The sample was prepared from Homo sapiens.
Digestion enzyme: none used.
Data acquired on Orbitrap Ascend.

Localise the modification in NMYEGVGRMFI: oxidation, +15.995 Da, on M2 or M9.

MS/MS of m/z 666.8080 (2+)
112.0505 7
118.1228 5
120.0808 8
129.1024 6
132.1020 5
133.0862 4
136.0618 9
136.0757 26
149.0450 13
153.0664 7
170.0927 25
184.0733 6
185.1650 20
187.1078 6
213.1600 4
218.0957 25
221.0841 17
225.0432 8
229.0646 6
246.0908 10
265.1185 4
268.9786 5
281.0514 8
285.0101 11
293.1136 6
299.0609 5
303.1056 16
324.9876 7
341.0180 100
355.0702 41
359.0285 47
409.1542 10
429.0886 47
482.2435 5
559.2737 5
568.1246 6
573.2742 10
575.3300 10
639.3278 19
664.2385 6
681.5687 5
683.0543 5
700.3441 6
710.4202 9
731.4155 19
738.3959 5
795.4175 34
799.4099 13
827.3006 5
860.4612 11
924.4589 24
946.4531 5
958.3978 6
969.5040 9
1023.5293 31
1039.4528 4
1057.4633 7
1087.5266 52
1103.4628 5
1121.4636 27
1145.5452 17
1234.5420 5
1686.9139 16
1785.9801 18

The position is M9, as in NMYEGVGRM(ox)FI. The ion evidence from y7 at 795.4175, y8 at 924.4589 and y9 at 1087.5266 matches a modified M9 and not a modification on M2.

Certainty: firm
Assignments:
mz,ion
120.08,imm F
132.10,y1
136.08,imm Y
218.10,a2
229.06,b2-NH3
246.09,b2
409.15,b3
575.33,y5-CH4SO
639.33,y5
731.42,y7-CH4SO
738.40,y6
795.42,y7
860.46,y8-CH4SO
924.46,y8
1023.53,y9-CH4SO
1087.53,y9